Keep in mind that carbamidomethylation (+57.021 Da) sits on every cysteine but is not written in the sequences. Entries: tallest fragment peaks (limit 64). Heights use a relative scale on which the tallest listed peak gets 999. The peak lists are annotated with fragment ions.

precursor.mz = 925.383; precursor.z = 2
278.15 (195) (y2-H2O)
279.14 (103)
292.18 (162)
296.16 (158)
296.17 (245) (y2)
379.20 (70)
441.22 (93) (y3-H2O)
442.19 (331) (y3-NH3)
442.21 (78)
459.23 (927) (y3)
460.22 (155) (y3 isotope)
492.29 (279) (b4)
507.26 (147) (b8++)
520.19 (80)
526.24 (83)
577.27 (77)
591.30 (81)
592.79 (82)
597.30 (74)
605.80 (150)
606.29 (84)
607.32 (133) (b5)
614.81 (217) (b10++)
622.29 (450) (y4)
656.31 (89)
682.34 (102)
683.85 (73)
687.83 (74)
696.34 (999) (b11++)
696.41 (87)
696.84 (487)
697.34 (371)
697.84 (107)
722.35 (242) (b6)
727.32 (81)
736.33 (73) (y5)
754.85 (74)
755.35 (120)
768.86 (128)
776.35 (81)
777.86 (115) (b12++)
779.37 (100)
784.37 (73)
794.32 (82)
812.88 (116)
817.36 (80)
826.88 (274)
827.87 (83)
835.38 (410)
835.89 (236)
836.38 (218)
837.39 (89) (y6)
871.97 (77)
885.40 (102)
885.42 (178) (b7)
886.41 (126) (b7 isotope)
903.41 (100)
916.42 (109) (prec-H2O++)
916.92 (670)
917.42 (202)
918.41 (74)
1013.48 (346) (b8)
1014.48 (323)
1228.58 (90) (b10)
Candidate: RATYDDYQTNYYNY
Conf.: near certain, 99%
Also possible: -
PTMs: none
Molecular formula: C83H108N20O29
Monoisotopic mass: 1848.7591 Da
Intensity explained: 46%
Cleavages seen: 9 of 13
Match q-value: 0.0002
Organism: Saccharomyces cerevisiae
Peptide ends: one end was not made by the enzyme

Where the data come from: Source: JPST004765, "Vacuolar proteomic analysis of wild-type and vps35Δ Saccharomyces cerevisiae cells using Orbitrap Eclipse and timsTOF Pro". The biological material was derived from Saccharomyces cerevisiae. Experimental condition: strain: BY4741; material: isolated vacuoles; genotype: wild type; time: stationary phase. The proteins were cleaved with trypsin. Expect fragment mass errors of up to 0.5 m/z.